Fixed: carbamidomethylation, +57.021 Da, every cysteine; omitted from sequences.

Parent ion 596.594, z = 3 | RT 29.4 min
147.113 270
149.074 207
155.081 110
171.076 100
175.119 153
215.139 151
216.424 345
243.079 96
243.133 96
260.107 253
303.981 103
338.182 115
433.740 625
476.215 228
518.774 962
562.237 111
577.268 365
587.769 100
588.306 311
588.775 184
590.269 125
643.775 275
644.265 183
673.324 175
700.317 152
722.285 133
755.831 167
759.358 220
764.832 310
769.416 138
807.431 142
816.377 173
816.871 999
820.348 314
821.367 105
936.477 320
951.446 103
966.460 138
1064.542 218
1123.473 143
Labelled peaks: 147.113 -> y1, 243.079 -> b2-NH3, 260.107 -> b2, 476.215 -> y8^2, 562.237 -> y10^2, 643.775 -> y11^2, 700.317 -> y12^2, 722.285 -> y6, 755.831 -> y13-H2O^2, 764.832 -> y13^2, 820.348 -> y14-NH3^2, 1123.473 -> y10
Interpretation: MQELYGDTKDDDTEK
Confidence: 99%
Close rivals: none
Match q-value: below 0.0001
Taxon: Bos taurus
Order taken from the database: M1-Q2, G6-D7, T8-K9, D10-E14

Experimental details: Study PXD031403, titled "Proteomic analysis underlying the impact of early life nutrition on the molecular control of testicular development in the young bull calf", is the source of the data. The sample originates from Bos taurus. Recorded for this sample: material: testes parenchyma. Digestion enzyme: trypsin. Fragmentation was carried out by HCD, with Q Exactive as the instrument.